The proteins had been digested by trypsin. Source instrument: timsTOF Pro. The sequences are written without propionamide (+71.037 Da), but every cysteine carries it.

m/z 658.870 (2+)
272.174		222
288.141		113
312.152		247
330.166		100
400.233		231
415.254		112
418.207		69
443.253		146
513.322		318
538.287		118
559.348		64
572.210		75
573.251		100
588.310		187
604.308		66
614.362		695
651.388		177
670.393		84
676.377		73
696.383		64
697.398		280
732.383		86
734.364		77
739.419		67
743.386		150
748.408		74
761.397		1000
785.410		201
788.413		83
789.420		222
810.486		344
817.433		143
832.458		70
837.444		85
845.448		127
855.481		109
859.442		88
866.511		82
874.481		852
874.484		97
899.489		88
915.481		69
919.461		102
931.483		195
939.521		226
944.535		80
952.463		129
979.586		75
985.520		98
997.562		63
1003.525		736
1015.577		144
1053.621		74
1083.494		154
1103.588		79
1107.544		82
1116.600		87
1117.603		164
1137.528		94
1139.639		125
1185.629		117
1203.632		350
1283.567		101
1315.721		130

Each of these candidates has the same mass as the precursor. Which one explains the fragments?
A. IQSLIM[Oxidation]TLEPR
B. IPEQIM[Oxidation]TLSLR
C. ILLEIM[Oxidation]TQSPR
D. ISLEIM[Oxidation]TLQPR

ISLEIM[Oxidation]TLQPR, choice D. b and y ions that find a matching peak: 3 for A, 1 for B, 3 for C and 10 for D.

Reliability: almost certain, 99%
Ion assignments: {"y2+ +PR": 272.174, "y3+ +Q": 400.233, "y4+ +L": 513.322, "y5+ +T": 614.362, "y6+ +M[Oxidation]": 761.397, "y7+ +I": 874.481, "y8+ +E": 1003.525, "y9+ +L": 1116.600, "y10+ +S": 1203.632, "b4+": 443.253, "y6-CH4SO+": 697.398, "y6-H2O+": 743.386, "y7-CH4SO+": 810.486, "y8-CH4SO+": 939.521, "y8-H2O+": 985.520, "y10-CH4SO+": 1139.639, "y10-H2O+": 1185.629, "b8-H2O+": 899.489, "a4+": 415.254, "int(SLE)": 330.166}